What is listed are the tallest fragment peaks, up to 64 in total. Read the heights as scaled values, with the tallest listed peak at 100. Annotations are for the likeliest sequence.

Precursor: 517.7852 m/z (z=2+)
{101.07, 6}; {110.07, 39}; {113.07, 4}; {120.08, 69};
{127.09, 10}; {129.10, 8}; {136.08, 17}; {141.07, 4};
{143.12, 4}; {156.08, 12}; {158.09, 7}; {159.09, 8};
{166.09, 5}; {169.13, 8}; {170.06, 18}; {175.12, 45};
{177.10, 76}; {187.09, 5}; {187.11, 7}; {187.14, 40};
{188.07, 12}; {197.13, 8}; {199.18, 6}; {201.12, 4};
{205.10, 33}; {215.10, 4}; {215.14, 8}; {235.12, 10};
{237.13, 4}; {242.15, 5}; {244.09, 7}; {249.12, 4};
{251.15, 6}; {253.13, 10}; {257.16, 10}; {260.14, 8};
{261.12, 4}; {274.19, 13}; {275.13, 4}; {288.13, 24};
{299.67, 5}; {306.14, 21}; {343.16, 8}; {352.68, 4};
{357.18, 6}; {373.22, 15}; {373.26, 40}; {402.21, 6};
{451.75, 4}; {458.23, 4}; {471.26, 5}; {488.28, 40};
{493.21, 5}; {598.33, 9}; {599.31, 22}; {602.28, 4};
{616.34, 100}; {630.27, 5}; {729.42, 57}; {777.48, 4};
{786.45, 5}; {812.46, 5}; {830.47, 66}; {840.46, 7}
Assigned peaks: {"175.12": "y1 +R", "274.19": "y2 +V", "373.26": "y3 +V", "488.28": "y4 +D", "616.34": "y5 +Q", "729.42": "y6 +L", "830.47": "y7 +T", "205.10": "b2 +GF", "306.14": "b3 +T", "158.09": "y1-17", "257.16": "y2-17", "471.26": "y4-17", "598.33": "y5-18", "599.31": "y5-17", "299.67": "y5-18(2+)", "812.46": "y7-18", "187.09": "b2-18", "288.13": "b3-18", "177.10": "a2", "187.11": "int. DV-28", "187.14": "int. TL-28", "197.13": "int. TL-18", "215.10": "int. DV", "215.14": "int. TL", "242.15": "int. LQ", "244.09": "int. QD", "249.12": "int. FT", "343.16": "int. QDV", "357.18": "int. LQD", "458.23": "int. TLQD", "101.07": "Imm-Q", "120.08": "Imm-F"}
Hits: {"GFTLQDVVR": "firm, 99%"}
Formula: C46H75N13O14 | Precursor error: +0.2 ppm | Matched intensity: 74% | Protein match: Probable ATP-dependent RNA helicase DDX46 (O3P69_015446, A0AAW0T5X0) | Measured neutral mass: 1033.556 Da

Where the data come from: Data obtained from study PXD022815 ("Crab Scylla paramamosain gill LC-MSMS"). The sample was sourced from Scylla paramamosain. Digest: trypsin. MS2 spectra: HCD, acquired on Orbitrap Fusion Lumos.